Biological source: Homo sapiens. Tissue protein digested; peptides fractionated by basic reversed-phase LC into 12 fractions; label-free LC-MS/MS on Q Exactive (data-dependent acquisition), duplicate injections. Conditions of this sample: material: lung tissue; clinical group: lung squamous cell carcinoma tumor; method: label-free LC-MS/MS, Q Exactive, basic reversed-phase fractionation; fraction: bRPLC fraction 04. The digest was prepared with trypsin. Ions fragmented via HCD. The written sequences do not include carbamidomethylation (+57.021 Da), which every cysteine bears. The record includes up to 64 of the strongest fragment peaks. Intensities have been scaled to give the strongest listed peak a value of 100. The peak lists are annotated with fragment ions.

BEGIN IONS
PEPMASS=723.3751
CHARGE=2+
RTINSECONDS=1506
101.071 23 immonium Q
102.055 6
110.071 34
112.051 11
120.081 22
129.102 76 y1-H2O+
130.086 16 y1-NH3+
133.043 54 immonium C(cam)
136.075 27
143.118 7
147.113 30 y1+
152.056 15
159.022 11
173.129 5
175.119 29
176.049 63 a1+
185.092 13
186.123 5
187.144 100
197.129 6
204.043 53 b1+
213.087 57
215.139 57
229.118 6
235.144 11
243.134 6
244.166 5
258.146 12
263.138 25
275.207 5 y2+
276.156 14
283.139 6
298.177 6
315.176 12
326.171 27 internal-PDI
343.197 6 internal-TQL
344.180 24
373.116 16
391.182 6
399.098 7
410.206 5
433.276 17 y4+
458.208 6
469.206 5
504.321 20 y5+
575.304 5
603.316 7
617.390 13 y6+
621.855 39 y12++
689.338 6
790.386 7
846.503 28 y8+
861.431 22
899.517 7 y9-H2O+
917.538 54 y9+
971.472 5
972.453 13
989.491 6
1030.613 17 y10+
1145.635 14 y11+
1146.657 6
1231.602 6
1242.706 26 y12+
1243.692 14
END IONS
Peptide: (carb)-CPDIATQLAGTKK [99%]
Modified residues: carbamylation on the N-terminus
Elemental formula: C60H104N18O21S
Precursor error: +0.9 ppm
Intensity explained: 47%
Backbone bonds with an ion: 10 of 12
From protein: Glutathione synthetase (GSS, P48637)
Residues: 294-306
Protein's organism: Homo sapiens
Order taken from the database: T6-Q7, G10-T11
Apparently also in the isolation window: TIEIQATNALDEK (2+), giving b2+ 215.139, y2+ 276.156, b3+ 344.180, y3+ 391.182, y5+ 575.304, y8+ 861.431, y9+ 989.491